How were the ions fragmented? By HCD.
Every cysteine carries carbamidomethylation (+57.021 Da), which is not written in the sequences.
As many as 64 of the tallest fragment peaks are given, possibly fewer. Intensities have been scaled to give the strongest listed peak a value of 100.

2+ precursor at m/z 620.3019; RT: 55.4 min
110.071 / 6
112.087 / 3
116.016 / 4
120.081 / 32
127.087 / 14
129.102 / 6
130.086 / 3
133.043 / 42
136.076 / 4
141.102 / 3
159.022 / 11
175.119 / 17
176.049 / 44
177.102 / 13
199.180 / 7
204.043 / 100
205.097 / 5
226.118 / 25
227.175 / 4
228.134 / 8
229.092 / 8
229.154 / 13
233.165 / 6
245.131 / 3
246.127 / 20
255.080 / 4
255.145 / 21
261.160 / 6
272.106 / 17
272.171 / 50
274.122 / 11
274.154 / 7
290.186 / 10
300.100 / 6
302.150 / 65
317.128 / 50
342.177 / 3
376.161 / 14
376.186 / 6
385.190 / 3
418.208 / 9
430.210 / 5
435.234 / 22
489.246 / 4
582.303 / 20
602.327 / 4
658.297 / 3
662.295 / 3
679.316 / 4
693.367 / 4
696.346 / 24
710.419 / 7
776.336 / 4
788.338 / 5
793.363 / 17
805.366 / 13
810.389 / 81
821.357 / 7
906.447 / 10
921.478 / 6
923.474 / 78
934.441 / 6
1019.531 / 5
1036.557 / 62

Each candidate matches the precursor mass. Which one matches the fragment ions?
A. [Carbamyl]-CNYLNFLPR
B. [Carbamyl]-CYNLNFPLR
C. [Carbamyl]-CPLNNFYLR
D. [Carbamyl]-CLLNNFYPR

D; [Carbamyl]-CLLNNFYPR. b and y ion matches: 4 for A, 3 for B, 3 for C and 13 for D.

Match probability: 0.99
Ions assigned:
- 175.119: y1
- 272.171: y2
- 435.234: y3
- 582.303: y4
- 696.346: y5
- 810.389: y6
- 923.474: y7
- 1036.557: y8
- 204.043: b1
- 317.128: b2
- 430.210: b3
- 658.297: b5
- 805.366: b6
- 255.145: y2-NH3
- 418.208: y3-NH3
- 679.316: y5-NH3
- 793.363: y6-NH3
- 906.447: y7-NH3
- 1019.531: y8-NH3
- 788.338: b6-NH3
- 176.049: a1
- 199.180: internal LL-CO
- 227.175: internal LL
- 228.134: internal LN
- 229.092: internal NN
- 342.177: internal LNN
- 376.161: internal NNF
- 489.246: internal LNNF
- 112.087: R-NH3 immonium
- 120.081: F immonium
- 133.043: C(cam) immonium
- 136.076: Y immonium